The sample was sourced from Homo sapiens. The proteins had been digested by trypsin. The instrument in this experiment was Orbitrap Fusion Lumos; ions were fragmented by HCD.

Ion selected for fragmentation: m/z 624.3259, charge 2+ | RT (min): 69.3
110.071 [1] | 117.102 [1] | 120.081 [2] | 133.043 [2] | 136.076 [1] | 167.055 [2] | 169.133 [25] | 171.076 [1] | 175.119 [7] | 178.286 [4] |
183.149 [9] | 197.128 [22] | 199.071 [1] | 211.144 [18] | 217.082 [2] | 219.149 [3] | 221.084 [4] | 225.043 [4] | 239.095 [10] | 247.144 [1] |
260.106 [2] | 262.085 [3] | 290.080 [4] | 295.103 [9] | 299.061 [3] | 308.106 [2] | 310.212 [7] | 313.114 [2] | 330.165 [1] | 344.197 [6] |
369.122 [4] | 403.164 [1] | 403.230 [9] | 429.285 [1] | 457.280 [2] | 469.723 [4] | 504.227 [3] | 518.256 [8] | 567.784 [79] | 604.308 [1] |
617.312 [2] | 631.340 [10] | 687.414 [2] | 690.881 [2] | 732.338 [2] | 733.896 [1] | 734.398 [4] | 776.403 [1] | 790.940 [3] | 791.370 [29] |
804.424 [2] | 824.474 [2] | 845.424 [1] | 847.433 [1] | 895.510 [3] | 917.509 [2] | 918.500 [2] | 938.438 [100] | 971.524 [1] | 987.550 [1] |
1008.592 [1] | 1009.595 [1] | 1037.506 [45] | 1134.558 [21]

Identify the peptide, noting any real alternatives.
IPVFC[Carbamidomethyl]IDVER
ID confidence: almost certain, 99%

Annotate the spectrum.
m/z 175.119: y1
m/z 403.230: y3
m/z 518.256: y4
m/z 631.340: y5
m/z 791.370: y6
m/z 938.438: y7
m/z 469.723: y7²⁺
m/z 1037.506: y8
m/z 1134.558: y9
m/z 567.784: y9²⁺
m/z 211.144: b2
m/z 310.212: b3
m/z 457.280: b4
m/z 617.312: b5
m/z 845.424: b7
m/z 183.149: a2
m/z 429.285: a4
m/z 169.133: int. PV-CO
m/z 197.128: int. PV
m/z 219.149: int. VF-CO
m/z 247.144: int. VF
m/z 308.106: int. FC[Carbamidomethyl]
m/z 344.197: int. PVF
m/z 504.227: int. PVFC[Carbamidomethyl]
m/z 732.338: int. PVFC[Carbamidomethyl]ID
m/z 120.081: imm F
m/z 133.043: imm C(cam)

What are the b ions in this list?
b2, b3, b4, b5 and b7.

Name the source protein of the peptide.
Sorting nexin-14 (SNX14, Q9Y5W7), residues 589 to 598.

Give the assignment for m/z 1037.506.
m/z 1037.506 represents y8, namely the last 8 residues (VFCIDVER), charge 1+.